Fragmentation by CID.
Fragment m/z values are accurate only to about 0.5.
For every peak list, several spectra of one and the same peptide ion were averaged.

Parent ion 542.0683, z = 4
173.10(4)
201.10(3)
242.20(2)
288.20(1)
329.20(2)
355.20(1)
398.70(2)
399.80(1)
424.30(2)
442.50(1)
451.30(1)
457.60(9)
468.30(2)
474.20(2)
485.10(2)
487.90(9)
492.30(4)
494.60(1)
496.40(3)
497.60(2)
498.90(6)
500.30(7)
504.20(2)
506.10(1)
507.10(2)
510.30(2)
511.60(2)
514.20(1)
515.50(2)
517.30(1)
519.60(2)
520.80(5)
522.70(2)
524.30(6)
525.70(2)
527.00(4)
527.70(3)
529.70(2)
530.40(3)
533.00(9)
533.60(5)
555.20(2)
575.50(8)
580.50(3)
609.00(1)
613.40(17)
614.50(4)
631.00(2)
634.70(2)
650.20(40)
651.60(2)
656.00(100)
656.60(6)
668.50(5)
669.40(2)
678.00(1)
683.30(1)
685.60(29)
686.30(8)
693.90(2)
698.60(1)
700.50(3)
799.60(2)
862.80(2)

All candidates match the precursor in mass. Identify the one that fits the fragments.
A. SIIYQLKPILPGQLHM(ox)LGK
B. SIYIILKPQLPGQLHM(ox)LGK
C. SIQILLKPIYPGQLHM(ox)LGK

C. Per candidate, the matched b and y ions number 6 for A, 7 for B and 17 for C.

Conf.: almost certain
Peaks accounted for: 173.10 a2 | 201.10 b2 | 457.60 y12 3+ | 498.90 y9 2+ | 580.50 y10 2+ | 613.40 y16 3+ | 650.20 b6-H2O or y17-NH3 3+ | 656.00 y17 3+ | 668.50 b6 | 669.40 b6 M+1 | 685.60 y12 2+